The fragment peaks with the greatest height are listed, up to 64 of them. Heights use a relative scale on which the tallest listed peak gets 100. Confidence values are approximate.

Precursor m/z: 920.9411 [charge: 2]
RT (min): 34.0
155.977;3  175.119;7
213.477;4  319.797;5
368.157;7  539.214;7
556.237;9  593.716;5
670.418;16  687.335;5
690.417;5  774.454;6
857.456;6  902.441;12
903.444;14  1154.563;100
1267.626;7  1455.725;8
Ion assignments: y(1) (175.119) | y(12) (1154.563) | y(13) (1267.626) | y(15) (1455.725) | b(7) (687.335) | b(4)-H2O (368.157) | b(6)-H2O (556.237)
Rank 1: NPSSSTLPGGGVQNPSADR
Estimated probability: 0.60
Could also be: none in contention
Measured neutral mass: 1839.868 Da

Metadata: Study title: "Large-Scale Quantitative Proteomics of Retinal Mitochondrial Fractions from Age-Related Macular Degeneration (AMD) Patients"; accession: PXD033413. The sample derives from Homo sapiens. Proteolysis was carried out with trypsin. The mass spectrometer used for acquisition was Orbitrap Fusion Lumos.